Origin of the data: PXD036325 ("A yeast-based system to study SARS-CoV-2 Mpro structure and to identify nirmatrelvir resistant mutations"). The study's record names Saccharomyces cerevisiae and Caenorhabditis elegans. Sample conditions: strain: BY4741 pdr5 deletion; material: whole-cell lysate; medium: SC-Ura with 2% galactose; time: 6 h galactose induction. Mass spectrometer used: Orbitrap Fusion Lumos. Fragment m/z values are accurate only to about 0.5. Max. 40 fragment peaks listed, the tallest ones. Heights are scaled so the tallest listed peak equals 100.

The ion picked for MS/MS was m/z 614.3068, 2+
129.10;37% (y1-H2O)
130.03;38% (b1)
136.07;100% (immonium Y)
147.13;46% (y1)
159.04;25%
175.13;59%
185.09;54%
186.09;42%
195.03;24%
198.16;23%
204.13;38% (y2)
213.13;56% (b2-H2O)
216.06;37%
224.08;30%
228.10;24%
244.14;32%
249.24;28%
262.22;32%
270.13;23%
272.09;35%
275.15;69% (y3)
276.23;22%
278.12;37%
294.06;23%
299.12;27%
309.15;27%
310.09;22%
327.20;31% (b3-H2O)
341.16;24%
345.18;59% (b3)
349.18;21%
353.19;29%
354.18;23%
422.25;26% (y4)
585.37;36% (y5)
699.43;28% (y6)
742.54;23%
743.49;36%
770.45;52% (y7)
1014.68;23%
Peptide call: [+42.0106]-STNLANYFAGK
Certainty: secure
Also possible: none
Mods: acetylation on the N-terminus
Molecular formula: C55H82N14O18
Precursor mass error: +4.8 ppm
Matched intensity: 43%
Bond coverage: 9 of 10